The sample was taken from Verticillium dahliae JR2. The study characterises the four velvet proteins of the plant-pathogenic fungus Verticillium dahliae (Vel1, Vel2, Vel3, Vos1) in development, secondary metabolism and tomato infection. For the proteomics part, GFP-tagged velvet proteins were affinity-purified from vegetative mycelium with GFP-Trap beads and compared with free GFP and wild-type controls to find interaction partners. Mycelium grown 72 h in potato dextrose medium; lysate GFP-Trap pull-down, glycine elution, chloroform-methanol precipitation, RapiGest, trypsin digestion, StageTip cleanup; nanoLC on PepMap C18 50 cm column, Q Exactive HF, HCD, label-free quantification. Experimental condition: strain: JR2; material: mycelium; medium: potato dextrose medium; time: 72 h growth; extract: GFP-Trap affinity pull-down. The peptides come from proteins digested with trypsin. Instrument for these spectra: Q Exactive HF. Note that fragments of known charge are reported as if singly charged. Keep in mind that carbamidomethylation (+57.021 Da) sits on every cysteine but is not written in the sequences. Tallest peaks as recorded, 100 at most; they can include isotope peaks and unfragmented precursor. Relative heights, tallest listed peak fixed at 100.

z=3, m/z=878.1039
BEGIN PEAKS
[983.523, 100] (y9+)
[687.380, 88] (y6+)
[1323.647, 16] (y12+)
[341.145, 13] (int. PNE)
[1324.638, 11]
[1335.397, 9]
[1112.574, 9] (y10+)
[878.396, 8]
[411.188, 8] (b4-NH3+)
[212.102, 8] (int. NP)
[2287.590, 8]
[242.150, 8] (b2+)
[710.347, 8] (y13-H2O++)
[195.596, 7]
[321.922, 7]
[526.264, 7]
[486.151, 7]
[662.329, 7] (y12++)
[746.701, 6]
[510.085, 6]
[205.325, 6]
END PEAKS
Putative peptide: QLADATPGSPSLGNPNEPAQPSNLTR - 0.60
Observed mass: 2631.290 Da